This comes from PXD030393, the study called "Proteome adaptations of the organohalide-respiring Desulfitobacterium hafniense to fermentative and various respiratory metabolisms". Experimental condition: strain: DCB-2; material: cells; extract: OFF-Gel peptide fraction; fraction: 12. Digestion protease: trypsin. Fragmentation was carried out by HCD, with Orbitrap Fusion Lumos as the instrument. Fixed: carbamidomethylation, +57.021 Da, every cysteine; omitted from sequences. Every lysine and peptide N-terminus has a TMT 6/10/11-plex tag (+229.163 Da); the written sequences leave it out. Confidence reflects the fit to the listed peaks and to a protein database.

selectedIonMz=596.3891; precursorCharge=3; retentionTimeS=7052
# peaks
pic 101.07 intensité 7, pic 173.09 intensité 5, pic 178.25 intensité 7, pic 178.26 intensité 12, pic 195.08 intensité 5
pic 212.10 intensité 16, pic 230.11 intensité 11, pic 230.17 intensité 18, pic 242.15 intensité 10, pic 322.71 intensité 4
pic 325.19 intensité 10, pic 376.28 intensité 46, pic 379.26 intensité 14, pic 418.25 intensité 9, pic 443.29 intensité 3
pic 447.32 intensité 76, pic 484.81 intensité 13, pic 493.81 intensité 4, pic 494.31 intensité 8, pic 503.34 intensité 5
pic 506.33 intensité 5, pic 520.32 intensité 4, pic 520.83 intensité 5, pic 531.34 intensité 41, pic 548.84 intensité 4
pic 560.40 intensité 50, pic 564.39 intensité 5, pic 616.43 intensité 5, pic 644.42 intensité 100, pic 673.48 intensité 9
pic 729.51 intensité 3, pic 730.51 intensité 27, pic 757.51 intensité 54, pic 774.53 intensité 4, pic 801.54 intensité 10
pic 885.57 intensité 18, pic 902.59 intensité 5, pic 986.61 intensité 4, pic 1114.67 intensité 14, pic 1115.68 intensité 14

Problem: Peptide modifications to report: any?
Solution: Modifications to report: none.

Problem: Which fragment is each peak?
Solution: 101.07 = imm. Q; 173.09 = int TA; 212.10 = int QT-H2O; 230.11 = int QT; 230.17 = cleaved tag; 242.15 = int LQ; 376.28 = y1+; 418.25 = b2+; 443.29 = y7-NH3++; 447.32 = y2+; 503.34 = a3+; 531.34 = b3+; 560.40 = y3+; 616.43 = a4+; 644.42 = b4+; 673.48 = y4+; 729.51 = a5+; 730.51 = y5+; 757.51 = b5+; 801.54 = y6+; 885.57 = b6+; 902.59 = y7+; 986.61 = b7+; 1114.67 = b9+; 1115.68 = b9+ iso1

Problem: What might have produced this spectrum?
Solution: STLLLQTAGLLAK
Chance of being right: 0.99
Runners-up: none found

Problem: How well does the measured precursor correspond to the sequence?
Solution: m/z calculated: 596.3851. Resulting error: +6.8 ppm.

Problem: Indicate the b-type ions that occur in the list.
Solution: b2, b3, b4, b5, b6, b7 and b9.